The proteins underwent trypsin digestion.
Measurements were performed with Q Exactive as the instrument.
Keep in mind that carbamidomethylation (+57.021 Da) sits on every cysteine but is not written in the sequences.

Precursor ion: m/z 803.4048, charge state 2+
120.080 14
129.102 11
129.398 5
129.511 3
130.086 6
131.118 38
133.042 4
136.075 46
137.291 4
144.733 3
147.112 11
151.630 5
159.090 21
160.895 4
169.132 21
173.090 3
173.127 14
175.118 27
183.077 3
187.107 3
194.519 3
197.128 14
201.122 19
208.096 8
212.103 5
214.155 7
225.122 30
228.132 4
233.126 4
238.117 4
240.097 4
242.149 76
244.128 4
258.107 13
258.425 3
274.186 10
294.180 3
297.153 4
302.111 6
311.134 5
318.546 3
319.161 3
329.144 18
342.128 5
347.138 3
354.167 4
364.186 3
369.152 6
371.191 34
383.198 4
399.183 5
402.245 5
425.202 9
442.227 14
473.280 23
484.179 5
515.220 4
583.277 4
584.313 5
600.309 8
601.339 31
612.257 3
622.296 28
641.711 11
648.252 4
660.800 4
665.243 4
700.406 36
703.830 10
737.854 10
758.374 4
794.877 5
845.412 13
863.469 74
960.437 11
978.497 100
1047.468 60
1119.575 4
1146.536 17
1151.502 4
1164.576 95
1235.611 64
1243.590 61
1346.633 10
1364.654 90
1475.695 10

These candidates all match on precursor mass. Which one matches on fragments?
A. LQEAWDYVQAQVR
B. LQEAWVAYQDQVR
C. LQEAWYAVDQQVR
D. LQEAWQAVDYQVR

A: LQEAWDYVQAQVR. For the b and y ions, the match counts are 14 for A, 10 for B, 10 for C and 10 for D.

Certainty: 99%
Explained peaks: 978.497 = y8; 1164.576 = y9; 1364.654 = y11; 242.149 = b2; 863.469 = y7; 1235.611 = y10; 136.075 = Imm-Y; 700.406 = y6; 371.191 = b3; 601.339 = y5; 225.122 = b2-NH3; 175.118 = y1; 473.280 = y4; 159.090 = Imm-W; 329.144 = internal QEA; 442.227 = b4; 258.107 = internal QE; 1475.695 = y12-NH3; 737.854 = y12-H2O++; 1346.633 = y11-H2O; 274.186 = y2; 425.202 = b4-NH3; 214.155 = a2; 302.111 = internal WD; 402.245 = y3; 311.134 = internal QEA-H2O; 584.313 = y5-NH3; 515.220 = internal QEAW; 240.097 = internal QE-H2O; 354.167 = b3-NH3; 228.132 = internal VQ